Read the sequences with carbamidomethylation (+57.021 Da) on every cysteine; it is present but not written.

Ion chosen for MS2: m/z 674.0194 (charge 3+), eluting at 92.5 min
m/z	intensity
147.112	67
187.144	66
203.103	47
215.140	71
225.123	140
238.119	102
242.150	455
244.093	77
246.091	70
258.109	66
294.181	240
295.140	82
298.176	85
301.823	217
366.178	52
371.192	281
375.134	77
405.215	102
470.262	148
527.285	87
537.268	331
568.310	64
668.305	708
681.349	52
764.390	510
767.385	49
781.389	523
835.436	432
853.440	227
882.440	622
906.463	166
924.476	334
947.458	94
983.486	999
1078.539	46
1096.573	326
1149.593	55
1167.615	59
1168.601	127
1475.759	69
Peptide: IQEVGPGTAALTTLMNEFK - 99%
Formula: C89H146N22O29S
Precursor mass error: +0.8 ppm
Bond coverage: 14 of 18
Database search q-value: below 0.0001
Organism: Sordaria macrospora
Measured neutral mass: 2019.036 Da
Order taken from the database: I1-Q2, P6-G7, T8-A9, N16-E17
Identified fragments:
- y1, 147.11
- y2, 294.18
- y4, 537.27
- y5, 668.31
- y6, 781.39
- y7, 882.44
- y8, 983.49
- y9, 1096.57
- y10, 1167.62
- b2, 242.15
- b3, 371.19
- b4, 470.26
- b5, 527.29
- b7, 681.35
- b9, 853.44
- b10, 924.48
- y3-H2O, 405.22
- y10-H2O, 1149.59
- y14-H2O, 1475.76
- y15-NH3++, 767.39
- b2-NH3, 225.12
- b8-H2O, 764.39
- b9-H2O, 835.44
- b10-H2O, 906.46
- int(LT-CO), 187.14
- int(TT), 203.10
- int(LT), 215.14
- int(NE), 244.09
- int(MN), 246.09
- int(QE), 258.11
- int(MNE), 375.13

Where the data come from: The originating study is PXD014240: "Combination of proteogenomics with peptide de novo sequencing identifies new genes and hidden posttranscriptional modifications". Species of origin: Sordaria macrospora. Sample conditions: strain: R19027 (wild type); genotype: wild type; genome: PRJNA391581; material: mycelium; time: 7 days; medium: BMM liquid medium; method: trypsin digestion, pH 8. Digest: trypsin.